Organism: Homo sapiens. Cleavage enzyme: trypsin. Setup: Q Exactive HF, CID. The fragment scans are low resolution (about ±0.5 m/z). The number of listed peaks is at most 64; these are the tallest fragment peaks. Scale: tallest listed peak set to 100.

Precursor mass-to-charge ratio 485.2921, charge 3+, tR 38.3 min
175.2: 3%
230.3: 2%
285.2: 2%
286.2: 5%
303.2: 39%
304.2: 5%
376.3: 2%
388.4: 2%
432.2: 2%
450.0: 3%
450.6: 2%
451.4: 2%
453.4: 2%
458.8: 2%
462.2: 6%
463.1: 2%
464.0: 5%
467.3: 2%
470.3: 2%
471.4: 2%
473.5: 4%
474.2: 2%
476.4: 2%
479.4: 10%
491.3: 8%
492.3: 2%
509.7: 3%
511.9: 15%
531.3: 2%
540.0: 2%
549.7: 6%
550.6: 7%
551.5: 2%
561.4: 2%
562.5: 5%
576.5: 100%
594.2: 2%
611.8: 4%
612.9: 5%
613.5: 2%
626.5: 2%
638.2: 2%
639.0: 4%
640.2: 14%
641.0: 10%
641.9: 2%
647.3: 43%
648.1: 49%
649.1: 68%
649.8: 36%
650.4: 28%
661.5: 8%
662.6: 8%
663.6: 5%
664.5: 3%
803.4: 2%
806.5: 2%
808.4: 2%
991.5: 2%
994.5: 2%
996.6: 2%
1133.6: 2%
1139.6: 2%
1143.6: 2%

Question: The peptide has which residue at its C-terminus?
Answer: It is arginine (R).

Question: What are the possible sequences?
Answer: [TMTpro]-ADK[TMTpro]VEQR (99%)

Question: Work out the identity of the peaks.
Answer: 175.2 [y1], 303.2 [y2], 491.3 [b2], 462.2 [b3++], 511.9 [b4++], 576.5 [b5++], 640.2 [b6++], 285.2 [y2-H2O], 286.2 [y2-NH3], 479.4 [p-H2O+++], 492.3 [b2 iso1]

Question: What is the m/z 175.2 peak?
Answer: m/z 175.2 represents y1, namely the last residue (R), charge 1+.

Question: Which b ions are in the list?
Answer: b2, b3, b4, b5 and b6.

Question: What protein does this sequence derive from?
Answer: T-complex protein 1 subunit eta (CCT7, Q99832), residues 146 to 152.

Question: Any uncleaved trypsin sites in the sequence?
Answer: Uncut after K3; total 1.